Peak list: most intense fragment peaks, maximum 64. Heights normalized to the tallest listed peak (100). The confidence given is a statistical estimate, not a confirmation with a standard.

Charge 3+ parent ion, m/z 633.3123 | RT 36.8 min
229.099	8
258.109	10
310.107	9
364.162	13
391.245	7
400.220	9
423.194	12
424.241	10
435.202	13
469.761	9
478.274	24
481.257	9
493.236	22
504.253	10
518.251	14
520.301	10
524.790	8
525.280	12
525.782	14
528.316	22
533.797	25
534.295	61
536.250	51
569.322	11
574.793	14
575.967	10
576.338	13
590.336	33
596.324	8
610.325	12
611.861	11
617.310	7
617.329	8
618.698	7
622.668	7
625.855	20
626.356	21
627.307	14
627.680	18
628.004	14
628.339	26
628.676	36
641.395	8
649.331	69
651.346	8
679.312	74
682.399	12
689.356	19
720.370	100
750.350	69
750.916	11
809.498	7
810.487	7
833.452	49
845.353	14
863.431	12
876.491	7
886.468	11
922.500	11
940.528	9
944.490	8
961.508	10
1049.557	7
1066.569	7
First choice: DGHLNKPIC(+57.02)IAWSSSGR (0.90)
Source protein: Deubiquitinating protein VCPIP1 (VCPIP1, Q96JH7)
Position in protein: 336-352
Taxon: Homo sapiens
Neutral mass: 1896.915 Da
Order not fixed by the main ion series: D1-G2, N5-K6, P7-C9, S13-R17
Assignments:
679.31 → y6
750.35 → y7
493.24 → y5
574.79 → b10++
518.25 → b9++
627.31 → prec-H2O+++
863.43 → y8
610.33 → b11++
423.19 → b4
575.97 → y15+++
310.11 → b3
617.31 → y11++
Likely co-fragmented peptide: KGDVKPLAEQIAITAGC(+57.02)K (3+), giving y3 364.16, y4 435.20, y5 536.25, y6 649.33, y7 720.37, y8 833.45, y9 961.51

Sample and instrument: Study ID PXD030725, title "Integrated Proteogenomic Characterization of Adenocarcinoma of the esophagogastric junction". The specimen is from Homo sapiens. Conditions of this sample: material: esophagogastric junction tissue. Proteins were digested with trypsin. The mass spectrometer used for acquisition was autoflex.